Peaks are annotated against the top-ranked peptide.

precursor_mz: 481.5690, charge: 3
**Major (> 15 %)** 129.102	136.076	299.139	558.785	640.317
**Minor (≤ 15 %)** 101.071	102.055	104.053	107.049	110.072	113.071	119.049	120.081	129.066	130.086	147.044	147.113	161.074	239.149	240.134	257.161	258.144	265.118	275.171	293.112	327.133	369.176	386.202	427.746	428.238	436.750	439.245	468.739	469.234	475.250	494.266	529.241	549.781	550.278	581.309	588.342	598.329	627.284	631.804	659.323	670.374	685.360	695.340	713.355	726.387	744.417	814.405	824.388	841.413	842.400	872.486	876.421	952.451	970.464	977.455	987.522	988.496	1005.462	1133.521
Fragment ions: immonium Q (101.071) | immonium E (102.055) | y1-H2O (129.102) | y1-NH3 (130.086) | immonium Y (136.076) | y1 (147.113) | y2-H2O (257.161) | y2-NH3 (258.144) | int. YE-CO (265.118) | y2 (275.171) | int. YE (293.112) | a2 (299.139) | b2 (327.133) | y3-H2O (386.202) | y7-H2O++ (427.746) | y7-NH3++ (428.238) | y7++ (436.750) | y4 (475.250) | y8++ (494.266) | y9-H2O++ (549.781) | y9-NH3++ (550.278) | y9++ (558.785) | y10-NH3++ (631.804) | y10++ (640.317) | y7 (872.486) | y8 (987.522)
Ranking:
#1 YYEDQRLAEQK - almost certain
Mods: none | Chemical formula: C63H95N17O22 | Theoretical neutral mass: 1441.6838 Da | Mass error: +1.0 ppm | Cleavages seen: 7 of 10 | Observed mass: 1441.685 Da | Stretches of unproven order: Q5-L7, A8-E9

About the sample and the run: The analysed material came from Homo sapiens. Sample details: strain: U2OS; treatment: hydroxyurea; time: 2 h; extract: His10-SUMO-2 conjugate purification (denaturing). Enzyme: trypsin. Fragment ions were generated by HCD.